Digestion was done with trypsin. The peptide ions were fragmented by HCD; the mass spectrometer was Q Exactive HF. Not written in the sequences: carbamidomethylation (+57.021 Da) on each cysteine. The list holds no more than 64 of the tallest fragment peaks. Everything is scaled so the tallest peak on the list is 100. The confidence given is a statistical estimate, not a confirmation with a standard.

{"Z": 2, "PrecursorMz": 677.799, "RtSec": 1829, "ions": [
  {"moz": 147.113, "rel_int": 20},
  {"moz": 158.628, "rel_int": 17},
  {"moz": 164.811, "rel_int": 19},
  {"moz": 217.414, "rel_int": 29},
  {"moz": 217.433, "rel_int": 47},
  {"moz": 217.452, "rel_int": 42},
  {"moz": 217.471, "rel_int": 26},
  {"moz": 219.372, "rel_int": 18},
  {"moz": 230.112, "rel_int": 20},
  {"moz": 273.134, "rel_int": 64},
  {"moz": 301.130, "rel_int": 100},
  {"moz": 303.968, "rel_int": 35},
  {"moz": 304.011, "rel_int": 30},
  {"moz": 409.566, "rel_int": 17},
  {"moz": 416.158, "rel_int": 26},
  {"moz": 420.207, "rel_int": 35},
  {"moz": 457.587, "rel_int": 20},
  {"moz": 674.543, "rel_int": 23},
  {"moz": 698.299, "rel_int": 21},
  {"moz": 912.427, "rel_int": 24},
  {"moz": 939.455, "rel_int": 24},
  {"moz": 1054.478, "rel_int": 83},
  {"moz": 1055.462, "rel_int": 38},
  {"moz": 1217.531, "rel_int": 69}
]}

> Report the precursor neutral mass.
Computed: 1353.583 Da. Method: (m/z − 1.00728) × 2.

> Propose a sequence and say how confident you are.
HYDLQYDTGDK 99%

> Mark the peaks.
m/z 147.113: y1
m/z 420.207: y4
m/z 698.299: y6
m/z 939.455: y8
m/z 1054.478: y9
m/z 1217.531: y10
m/z 301.130: b2
m/z 416.158: b3
m/z 273.134: a2

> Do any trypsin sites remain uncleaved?
The peptide contains none.